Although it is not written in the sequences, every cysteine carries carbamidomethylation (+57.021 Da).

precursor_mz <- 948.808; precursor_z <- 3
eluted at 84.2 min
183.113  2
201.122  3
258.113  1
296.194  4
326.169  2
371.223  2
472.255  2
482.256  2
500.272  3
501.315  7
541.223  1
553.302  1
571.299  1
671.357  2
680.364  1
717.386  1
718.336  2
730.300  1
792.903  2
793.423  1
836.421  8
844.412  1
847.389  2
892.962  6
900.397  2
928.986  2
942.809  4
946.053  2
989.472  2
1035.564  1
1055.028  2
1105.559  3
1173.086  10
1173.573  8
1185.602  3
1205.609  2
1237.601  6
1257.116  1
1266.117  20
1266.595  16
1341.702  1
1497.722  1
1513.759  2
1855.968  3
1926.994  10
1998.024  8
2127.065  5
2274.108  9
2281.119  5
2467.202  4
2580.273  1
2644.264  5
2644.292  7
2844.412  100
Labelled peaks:
501.315  y5
717.386  y7 +TD
1185.602  y11
1341.702  y12 +R
671.357  y12²⁺
1513.759  y14 +GD
792.903  y15²⁺ +A
836.421  y16²⁺ +S
892.962  y17²⁺ +L
1855.968  y18 +A
1926.994  y19 +A
1998.024  y20 +A
2127.065  y21 +E
2274.108  y22 +M[+15.9949]
1173.086  y23²⁺ +A
1237.601  y24²⁺ +E
1266.117  y25²⁺ +G
844.412  y25³⁺
2644.292  y26 +I
201.122  b2 +VT
371.223  b4 +IG
500.272  b5 +E
571.299  b6 +A
718.336  b7 +M[+15.9949]
847.389  b8 +E
989.472  b10 +AA
1173.573  b12 +AL
1055.028  y21-H2O²⁺
2467.202  y25-CH4SO
1257.116  y25-H2O²⁺
183.113  b2-H2O
296.194  b3-H2O
482.256  b5-H2O
553.302  b6-H2O
900.397  b9-H2O
942.809  precursor-H2O³⁺
2844.412  precursor
Proposed sequence: VTIGEAM[+15.9949]EAAALSAGDRPLEETDAAAIR [0.99]
Modified residues: oxidation on M7
Cleavages seen: 17 of 27
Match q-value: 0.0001

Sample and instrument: Recorded for this sample: organism: Hordeum vulgare; strain: Golden Promise; material: embryo; extract: phosphopeptide enrichment (HAMMOC, titania). Digestion protease: trypsin. Note that the instrument was TripleTOF 5600.